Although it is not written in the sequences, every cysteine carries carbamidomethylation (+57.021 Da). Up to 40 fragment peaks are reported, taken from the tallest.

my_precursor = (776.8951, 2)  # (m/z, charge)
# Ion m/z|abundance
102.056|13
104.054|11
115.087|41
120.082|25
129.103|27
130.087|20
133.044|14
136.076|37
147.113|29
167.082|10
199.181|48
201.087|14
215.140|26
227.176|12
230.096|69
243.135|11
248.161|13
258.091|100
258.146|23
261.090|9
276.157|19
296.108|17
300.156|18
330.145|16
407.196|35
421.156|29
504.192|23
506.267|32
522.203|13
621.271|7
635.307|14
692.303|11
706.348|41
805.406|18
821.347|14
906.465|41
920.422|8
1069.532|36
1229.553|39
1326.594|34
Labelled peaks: 102.056: immonium E, 104.054: immonium M, 129.103: y1-18, 130.087: y1-17, 133.044: immonium C(cam), 136.076: immonium Y, 147.113: y1, 199.181: a2, 201.087: int AE, 227.176: b2, 230.096: int PC-28, 258.091: int PC, 258.146: y2-18, 261.090: int ME, 276.157: y2, 300.156: int VAE, 407.196: y3, 421.156: int PCY, 506.267: y4, 522.203: int PCYT, 621.271: int PCYTV, 635.307: y5, 706.348: y6, 805.406: y7, 906.465: y8, 1069.532: y9, 1229.553: y10, 1326.594: y11
Interpretation: ILPCYTVAEVMEK
Assignment confidence: 99%
Modified residues: only the fixed ones | Theoretical neutral mass: 1551.7677 Da | Explained intensity: 79% | Backbone bonds with an ion: 11 of 12 | Residues the ladder does not order: none

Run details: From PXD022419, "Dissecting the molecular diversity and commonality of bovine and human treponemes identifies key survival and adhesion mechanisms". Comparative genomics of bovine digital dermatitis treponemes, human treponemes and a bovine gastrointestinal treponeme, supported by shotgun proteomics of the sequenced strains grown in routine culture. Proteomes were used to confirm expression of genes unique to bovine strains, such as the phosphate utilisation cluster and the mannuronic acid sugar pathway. Sample details: organism: Treponema sp. T19; material: cell pellet. Peptides were generated by digestion with trypsin. Acquisition instrument: Q Exactive.